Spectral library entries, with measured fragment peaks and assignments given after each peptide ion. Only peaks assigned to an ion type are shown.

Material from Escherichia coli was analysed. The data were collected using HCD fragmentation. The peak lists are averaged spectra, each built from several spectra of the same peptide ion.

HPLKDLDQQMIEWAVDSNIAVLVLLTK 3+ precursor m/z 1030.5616
229.16 : 71 y4-NH3++;
235.12 : 53 b2;
244.13 : 25 int(KD);
248.16 : 21 y2;
330.20 : 20 b3-H2O;
361.25 : 21 y3;
474.33 : 38 y4;
573.40 : 21 y5;
595.30 : 21 b10-NH3++;
603.81 : 26 b10++;
660.35 : 25 b11++;
686.49 : 34 y6;
724.87 : 38 b12++;
819.44 : 22 b7;
844.43 : 23 b14-H2O++;
856.60 : 56 y8;
1170.77 : 39 y11;
1285.79 : 100 y12;
1319.68 : 24 b11;
1384.85 : 88 y13;
1448.73 : 35 b12;
1455.89 : 61 y14;
1641.97 : 30 y15;
1771.01 : 24 y16
Confidence: 99%

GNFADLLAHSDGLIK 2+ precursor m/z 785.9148
110.07 : 27 imm. H;
120.08 : 72 imm. F;
129.10 : 24 y1-H2O;
130.08 : 27 y1-NH3;
147.11 : 46 y1;
155.04 : 19 b2-NH3;
172.07 : 67 b2;
260.19 : 32 y2;
300.15 : 16 int(ADL);
319.14 : 64 b3;
334.14 : 36 int(FAD);
390.18 : 17 b4;
430.30 : 41 y4;
488.18 : 20 b5-NH3;
545.33 : 23 y5;
601.26 : 21 b6-NH3;
618.29 : 24 b6;
626.84 : 21 y12++;
632.36 : 54 y6;
731.37 : 14 b7;
769.41 : 83 y7;
840.45 : 100 y8;
953.53 : 67 y9;
1026.49 : 15 b10;
1181.64 : 52 y11;
1198.53 : 19 b12;
1252.67 : 35 y12;
1311.62 : 34 b13
Confidence: 99%

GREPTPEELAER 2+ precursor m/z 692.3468
175.12 : 100 y1;
197.10 : 51 b2-NH3;
214.13 : 28 b2;
315.18 : 25 a3;
617.33 : 17 y5;
843.42 : 41 y7;
896.42 : 28 b8;
1041.52 : 45 y9
Confidence: 99%

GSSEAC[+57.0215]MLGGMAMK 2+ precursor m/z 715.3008
129.10 : 30 y1-H2O;
130.09 : 20 y1-NH3;
147.11 : 35 y1;
189.09 : 15 int(SE-CO);
199.07 : 23 int(SE-H2O);
214.08 : 33 b3-H2O;
217.08 : 37 int(SE);
278.15 : 29 y2;
288.12 : 19 int(SEA);
317.13 : 19 int(GGMA);
349.19 : 34 y3;
537.25 : 23 y5;
594.27 : 100 y6;
707.36 : 73 y7;
838.40 : 61 y8;
998.43 : 73 y9;
1069.47 : 56 y10
Confidence: 99%